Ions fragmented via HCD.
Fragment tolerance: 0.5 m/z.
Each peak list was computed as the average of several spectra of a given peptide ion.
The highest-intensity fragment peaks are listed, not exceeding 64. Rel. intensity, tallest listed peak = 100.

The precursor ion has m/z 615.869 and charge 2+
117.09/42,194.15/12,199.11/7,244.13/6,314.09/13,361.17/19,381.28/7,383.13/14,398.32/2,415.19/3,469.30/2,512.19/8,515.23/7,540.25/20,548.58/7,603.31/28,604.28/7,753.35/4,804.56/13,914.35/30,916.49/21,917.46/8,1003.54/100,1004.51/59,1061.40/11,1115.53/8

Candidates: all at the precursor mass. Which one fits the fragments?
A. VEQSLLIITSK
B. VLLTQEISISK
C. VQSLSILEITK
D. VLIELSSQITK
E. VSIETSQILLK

C, i.e. VQSLSILEITK.

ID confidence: 0.99
Peak labels: 361.17 = y3 | 603.31 = y5 | 916.49 = y8 | 1003.54 = y9 | 515.23 = b5 | 604.28 = y5 iso1 | 917.46 = y8 iso1 | 1004.51 = y9 iso1